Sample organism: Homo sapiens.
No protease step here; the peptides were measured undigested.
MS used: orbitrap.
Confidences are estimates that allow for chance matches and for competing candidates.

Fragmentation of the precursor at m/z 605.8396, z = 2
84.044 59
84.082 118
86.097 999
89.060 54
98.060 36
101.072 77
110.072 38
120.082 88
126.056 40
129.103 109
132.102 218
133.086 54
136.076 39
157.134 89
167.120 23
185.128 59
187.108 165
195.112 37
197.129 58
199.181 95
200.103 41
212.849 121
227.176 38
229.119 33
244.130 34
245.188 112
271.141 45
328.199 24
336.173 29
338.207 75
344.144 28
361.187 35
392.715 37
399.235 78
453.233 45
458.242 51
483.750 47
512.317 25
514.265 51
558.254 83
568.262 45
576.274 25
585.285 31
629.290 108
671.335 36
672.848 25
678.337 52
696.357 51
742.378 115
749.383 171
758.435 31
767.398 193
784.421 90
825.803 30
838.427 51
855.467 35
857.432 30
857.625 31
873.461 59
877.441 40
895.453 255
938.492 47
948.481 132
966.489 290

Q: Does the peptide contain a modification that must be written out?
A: Yes, cyclisation to pyroglutamate on the N-terminus.

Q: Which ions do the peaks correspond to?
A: 132.102: y1, 245.188: y2, 758.435: y7, 873.461: y8, 338.207: b3, 453.233: b4, 568.262: b5, 696.357: b6, 767.398: b7, 895.453: b8, 966.489: b9, 483.750: b9^2, 227.176: y2-H2O, 855.467: y8-H2O, 678.337: b6-H2O, 749.383: b7-H2O, 877.441: b8-H2O, 948.481: b9-H2O, 84.044: a1, 197.129: a2, 938.492: a9, 157.134: internal AL-CO, 185.128: internal AL, 200.103: internal AQ, 229.119: internal LD, 244.130: internal DK, 271.141: internal AQA, 328.199: internal KAQ, 344.144: internal LDD, 399.235: internal KAQA, 84.082: imm K-NH3, 86.097: imm L/I, 101.072: imm Q

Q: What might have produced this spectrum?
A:
* [-17.0265]-QLLDDKAQALL - 99%

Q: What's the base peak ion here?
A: The peak at m/z 86.097 is assigned to imm L/I, which represents the immonium ion of leucine or isoleucine.